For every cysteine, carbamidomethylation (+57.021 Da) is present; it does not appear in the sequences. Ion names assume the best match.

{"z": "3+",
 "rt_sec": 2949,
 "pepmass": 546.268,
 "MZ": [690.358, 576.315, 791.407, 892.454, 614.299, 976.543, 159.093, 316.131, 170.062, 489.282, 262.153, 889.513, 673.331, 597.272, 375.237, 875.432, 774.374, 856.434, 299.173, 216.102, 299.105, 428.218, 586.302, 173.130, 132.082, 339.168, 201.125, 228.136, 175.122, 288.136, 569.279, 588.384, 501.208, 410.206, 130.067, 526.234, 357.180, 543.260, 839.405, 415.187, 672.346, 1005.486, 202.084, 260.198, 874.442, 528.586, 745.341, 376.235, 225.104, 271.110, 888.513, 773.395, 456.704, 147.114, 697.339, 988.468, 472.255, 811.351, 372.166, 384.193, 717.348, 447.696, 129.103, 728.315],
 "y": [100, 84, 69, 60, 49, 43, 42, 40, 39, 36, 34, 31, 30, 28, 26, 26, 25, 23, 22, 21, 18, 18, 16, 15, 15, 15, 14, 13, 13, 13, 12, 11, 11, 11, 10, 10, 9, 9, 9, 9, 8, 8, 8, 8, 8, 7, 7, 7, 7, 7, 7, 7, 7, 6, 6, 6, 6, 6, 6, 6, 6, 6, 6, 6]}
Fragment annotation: 175.122: y1; 262.153: y2; 375.237: y3; 489.282: y4; 576.315: y5; 690.358: y6; 791.407: y7; 892.454: y8; 316.131: b2; 543.260: b4; 614.299: b5; 745.341: b6; 472.255: y4-NH3; 672.346: y6-H2O; 673.331: y6-NH3; 773.395: y7-H2O; 774.374: y7-NH3; 874.442: y8-H2O; 875.432: y8-NH3; 1005.486: y9-H2O; 717.348: y13-NH3++; 526.234: b4-NH3; 597.272: b5-NH3; 728.315: b6-NH3; 288.136: a2; 586.302: a5; 173.130: internal IS-CO; 201.125: internal IS; 202.084: internal NS; 228.136: internal LN; 299.173: internal LNA; 339.168: internal ELN-H2O; 357.180: internal ELN; 428.218: internal ELNA; 159.093: imm. W
Best candidate: WELNAMTTNSNISR
Certainty: 0.99
Modified residues: none | Chemical formula: C68H109N21O24S | Theoretical neutral mass: 1635.7675 Da | Share of listed intensity explained: 71% | Cleavages seen: 11 of 13 | From protein: Kelch domain-containing protein 3 (KLHDC3, Q9BQ90) | Taxon: Homo sapiens | Stretches of unproven order: W1-E2, L3-N4

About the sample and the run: Source organism: Homo sapiens. Digestion was done with trypsin. Method used for fragmentation: HCD.